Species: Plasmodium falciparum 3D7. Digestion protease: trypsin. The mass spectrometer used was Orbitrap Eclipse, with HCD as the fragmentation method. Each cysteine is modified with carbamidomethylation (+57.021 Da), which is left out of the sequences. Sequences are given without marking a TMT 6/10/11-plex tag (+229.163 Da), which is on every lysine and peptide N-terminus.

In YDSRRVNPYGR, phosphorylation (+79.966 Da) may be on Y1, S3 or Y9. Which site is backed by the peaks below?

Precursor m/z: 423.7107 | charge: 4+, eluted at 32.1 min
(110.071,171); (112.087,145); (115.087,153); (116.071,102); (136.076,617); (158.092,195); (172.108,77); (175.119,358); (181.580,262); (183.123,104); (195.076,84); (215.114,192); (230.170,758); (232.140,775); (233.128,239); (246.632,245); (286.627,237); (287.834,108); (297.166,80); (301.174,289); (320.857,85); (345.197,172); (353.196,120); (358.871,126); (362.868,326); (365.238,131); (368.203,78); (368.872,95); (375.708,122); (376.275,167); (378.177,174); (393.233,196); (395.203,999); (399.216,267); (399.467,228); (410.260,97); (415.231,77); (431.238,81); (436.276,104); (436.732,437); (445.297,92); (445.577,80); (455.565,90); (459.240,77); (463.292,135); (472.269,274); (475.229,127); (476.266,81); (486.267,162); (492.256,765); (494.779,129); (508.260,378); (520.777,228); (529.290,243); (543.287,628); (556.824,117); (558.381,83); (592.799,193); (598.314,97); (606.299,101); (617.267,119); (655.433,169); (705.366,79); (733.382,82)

The location is S3: YDS[Phospho]RRVNPYGR. Supporting ion data: b1 at 393.233 and b2 at 508.260. Fit: S3, not Y1. The site that agrees with y4^2 at 246.632, y3 at 395.203 and y4 at 492.256 is S3 and not Y9.

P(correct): 99%
Ions assigned: 112.087 imm. R-NH3, 136.076 imm. Y, 158.092 y1-NH3, 175.119 y1, 215.114 y2-NH3, 230.170 cleaved tag, 232.140 y2, 246.632 y4^2, 365.238 a1, 378.177 y3-NH3, 393.233 b1, 395.203 y3, 399.216 precursor-H3PO4^4, 399.467 precursor-H3PO4^4+i, 431.238 y7^2, 475.229 y4-NH3, 492.256 y4, 494.779 b6-H3PO4^2, 508.260 b2, 606.299 y5, 705.366 y6, 733.382 b4-H3PO4